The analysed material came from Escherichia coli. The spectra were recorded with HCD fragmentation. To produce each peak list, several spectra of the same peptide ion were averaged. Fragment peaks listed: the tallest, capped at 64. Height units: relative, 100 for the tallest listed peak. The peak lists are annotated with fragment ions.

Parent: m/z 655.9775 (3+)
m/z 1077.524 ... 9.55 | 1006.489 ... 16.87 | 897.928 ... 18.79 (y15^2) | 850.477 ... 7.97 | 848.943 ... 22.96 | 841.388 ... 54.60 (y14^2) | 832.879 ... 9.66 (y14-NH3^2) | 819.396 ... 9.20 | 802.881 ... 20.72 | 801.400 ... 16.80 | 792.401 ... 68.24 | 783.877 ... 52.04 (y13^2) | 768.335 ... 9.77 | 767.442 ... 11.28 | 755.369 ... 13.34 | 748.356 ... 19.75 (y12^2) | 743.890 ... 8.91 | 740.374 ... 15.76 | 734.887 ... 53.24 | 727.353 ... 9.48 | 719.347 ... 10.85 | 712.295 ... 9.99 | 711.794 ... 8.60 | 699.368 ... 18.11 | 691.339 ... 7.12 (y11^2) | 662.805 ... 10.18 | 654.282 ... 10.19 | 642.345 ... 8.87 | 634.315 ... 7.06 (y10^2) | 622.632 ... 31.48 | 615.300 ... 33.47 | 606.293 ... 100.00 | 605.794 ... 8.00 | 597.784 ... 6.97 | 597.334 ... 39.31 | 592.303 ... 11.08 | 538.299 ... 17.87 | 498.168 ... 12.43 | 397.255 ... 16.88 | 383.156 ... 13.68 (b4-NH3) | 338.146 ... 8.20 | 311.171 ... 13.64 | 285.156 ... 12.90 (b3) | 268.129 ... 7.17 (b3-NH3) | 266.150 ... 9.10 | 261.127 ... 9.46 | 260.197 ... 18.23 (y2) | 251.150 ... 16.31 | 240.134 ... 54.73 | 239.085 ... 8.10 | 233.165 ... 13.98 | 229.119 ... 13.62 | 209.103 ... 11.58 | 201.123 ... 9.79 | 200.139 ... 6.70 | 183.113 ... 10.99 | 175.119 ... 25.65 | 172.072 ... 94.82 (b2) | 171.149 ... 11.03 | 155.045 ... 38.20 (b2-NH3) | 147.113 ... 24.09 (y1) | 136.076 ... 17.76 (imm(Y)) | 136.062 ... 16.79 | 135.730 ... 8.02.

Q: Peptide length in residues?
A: A total of 17 residues.

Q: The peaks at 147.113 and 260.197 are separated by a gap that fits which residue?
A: A gap of 113.084 fits leucine or isoleucine (L/I), residue mass 113.084.

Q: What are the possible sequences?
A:
* GNLDANNYRTGIAEH(+79.97)IK, 99%

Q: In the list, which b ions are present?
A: b2 and b3.